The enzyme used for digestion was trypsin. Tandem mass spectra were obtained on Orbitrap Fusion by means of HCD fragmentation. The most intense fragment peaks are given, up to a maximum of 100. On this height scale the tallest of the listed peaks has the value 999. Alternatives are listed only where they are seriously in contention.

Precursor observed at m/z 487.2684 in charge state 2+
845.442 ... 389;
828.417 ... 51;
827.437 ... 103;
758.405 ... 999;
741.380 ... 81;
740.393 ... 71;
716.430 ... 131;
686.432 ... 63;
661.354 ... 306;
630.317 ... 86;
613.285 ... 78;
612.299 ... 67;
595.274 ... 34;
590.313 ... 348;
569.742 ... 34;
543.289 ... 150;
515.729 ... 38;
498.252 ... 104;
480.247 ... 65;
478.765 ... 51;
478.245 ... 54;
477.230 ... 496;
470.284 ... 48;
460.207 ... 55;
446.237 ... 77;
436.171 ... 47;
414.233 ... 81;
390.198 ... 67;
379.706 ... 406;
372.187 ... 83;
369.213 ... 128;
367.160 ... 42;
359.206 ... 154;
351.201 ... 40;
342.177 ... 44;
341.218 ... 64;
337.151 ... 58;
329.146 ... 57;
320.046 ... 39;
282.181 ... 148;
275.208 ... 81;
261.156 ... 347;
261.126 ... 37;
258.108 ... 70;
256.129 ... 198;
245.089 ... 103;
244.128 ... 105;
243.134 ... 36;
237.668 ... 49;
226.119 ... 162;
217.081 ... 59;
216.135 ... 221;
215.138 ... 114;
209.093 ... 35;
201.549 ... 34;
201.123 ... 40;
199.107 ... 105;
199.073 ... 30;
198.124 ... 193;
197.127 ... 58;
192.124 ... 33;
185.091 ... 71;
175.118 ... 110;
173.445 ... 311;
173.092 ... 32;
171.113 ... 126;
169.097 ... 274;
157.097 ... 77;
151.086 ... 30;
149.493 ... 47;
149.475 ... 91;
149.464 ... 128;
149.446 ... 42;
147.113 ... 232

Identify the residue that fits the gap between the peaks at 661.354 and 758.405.
Difference 97.051, in line with proline (P) (residue mass 97.053).

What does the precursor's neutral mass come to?
That works out to 972.522 Da: (m/z − 1.00728) × 2.

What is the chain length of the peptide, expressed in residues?
9 amino acid residues.

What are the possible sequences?
KSPAISENK - near certain

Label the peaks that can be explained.
y(1) at 147.113, int. SP-28 at 157.097, int. PA at 169.097, int. SP at 185.091, b(2)-18 at 198.124, int. SE-18 at 199.073, b(2)-17 at 199.107, int. IS at 201.123, b(2) at 216.135, int. SE at 217.081, y(2)-17 at 244.128, int. SPA at 256.129, y(2) at 261.156, int. PAI at 282.181, int. SPAI at 369.213, y(3)-18 at 372.187, y(7)^2 at 379.706, y(3) at 390.198, y(4)-17 at 460.207, y(4) at 477.230, y(5) at 590.313, int. PAISEN at 612.299, y(6) at 661.354, y(7)-18 at 740.393, y(7)-17 at 741.380, y(7) at 758.405, y(8)-17 at 828.417, y(8) at 845.442

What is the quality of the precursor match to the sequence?
The calculated m/z equals 487.2693; accordingly, the error equals -1.8 ppm.